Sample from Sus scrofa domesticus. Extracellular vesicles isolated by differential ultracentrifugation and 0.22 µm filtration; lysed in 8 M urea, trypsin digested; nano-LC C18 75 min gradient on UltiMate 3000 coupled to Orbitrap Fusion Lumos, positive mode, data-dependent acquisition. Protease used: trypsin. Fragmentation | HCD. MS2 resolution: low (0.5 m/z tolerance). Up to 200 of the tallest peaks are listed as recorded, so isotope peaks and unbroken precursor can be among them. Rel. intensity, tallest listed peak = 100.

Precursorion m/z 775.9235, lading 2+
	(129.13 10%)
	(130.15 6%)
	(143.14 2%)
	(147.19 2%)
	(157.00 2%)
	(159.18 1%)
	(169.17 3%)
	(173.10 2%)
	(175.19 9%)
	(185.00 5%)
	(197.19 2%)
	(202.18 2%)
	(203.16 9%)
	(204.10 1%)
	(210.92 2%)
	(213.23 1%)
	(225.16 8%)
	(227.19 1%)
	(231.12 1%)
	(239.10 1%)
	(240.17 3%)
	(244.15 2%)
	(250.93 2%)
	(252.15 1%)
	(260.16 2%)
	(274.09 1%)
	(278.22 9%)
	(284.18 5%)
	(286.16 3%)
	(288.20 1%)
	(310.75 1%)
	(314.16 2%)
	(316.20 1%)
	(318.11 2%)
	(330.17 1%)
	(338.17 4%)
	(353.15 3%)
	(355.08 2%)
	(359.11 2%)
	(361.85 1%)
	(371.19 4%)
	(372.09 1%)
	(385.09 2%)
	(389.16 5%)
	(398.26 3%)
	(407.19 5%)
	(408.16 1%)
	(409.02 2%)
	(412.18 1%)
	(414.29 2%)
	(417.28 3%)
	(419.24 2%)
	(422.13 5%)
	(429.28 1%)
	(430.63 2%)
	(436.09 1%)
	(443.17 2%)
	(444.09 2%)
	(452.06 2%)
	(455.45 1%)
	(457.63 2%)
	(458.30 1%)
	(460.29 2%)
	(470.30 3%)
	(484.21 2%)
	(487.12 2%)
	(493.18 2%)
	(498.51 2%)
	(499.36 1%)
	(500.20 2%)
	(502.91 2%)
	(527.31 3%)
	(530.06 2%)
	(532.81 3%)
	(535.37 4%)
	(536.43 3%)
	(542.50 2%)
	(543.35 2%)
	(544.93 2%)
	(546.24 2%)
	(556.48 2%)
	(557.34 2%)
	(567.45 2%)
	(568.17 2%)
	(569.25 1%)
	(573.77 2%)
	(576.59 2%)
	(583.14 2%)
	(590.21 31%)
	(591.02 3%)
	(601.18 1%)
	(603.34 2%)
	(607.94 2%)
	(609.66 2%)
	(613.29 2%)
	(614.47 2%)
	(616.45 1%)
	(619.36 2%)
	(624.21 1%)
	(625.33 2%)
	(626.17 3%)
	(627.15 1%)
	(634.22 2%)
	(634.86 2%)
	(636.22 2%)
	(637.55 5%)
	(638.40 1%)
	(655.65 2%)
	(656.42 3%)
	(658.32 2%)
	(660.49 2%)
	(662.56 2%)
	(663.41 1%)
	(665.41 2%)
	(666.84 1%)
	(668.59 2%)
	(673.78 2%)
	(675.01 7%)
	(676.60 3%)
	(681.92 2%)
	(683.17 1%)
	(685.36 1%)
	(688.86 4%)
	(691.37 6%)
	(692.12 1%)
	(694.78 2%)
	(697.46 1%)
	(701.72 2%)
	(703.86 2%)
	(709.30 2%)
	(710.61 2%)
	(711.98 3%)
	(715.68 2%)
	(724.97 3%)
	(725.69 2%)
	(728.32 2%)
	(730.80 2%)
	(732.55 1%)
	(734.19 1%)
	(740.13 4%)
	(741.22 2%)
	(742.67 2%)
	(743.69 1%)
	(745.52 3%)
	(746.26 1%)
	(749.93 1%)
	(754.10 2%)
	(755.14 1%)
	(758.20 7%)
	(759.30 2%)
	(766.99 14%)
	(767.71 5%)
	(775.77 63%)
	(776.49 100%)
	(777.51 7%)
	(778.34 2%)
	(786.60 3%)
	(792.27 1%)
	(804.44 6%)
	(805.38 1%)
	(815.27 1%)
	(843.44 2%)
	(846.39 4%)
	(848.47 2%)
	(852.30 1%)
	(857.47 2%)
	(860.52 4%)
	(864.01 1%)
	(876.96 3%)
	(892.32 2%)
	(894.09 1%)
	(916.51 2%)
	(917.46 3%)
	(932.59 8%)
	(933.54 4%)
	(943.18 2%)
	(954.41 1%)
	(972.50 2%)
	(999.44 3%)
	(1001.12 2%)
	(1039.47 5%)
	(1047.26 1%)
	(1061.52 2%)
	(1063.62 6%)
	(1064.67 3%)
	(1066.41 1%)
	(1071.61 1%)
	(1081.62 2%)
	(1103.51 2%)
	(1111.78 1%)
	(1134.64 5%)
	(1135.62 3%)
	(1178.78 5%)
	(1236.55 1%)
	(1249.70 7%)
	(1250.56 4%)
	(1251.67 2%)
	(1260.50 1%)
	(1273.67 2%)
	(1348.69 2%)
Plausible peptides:
* TTVDAMKLGVKEMK | 0.99
Mods: none
Formula: C66H119N17O21S2
Mass error: +7.5 ppm
Explained intensity: 23%
Residues whose order the peaks leave open: none
Explained peaks: 147.19 (y(1)), 278.22 (y(2)), 407.19 (y(3)), 535.37 (y(4)), 691.37 (y(6)), 804.44 (y(7)), 932.59 (y(8)), 1063.62 (y(9)), 1134.64 (y(10)), 1249.70 (y(11)), 675.01 (y(12)++), 725.69 (y(13)++), 203.16 (b(2)), 417.28 (b(4)), 619.36 (b(6)), 860.52 (b(8)), 917.46 (b(9)), 1273.67 (b(12)), 637.55 (b(12)++), 129.13 (y(1)-H2O), 260.16 (y(2)-H2O), 284.18 (b(3)-H2O), 470.30 (b(5)-H2O), 843.44 (b(8)-NH3), 175.19 (a(2)), 460.29 (a(5)), 766.99 (precursor-H2O++), 408.16 (y(3) isotope), 805.38 (y(7) isotope), 933.54 (y(8) isotope), 1064.67 (y(9) isotope), 1135.62 (y(10) isotope), 1250.56 (y(11) isotope)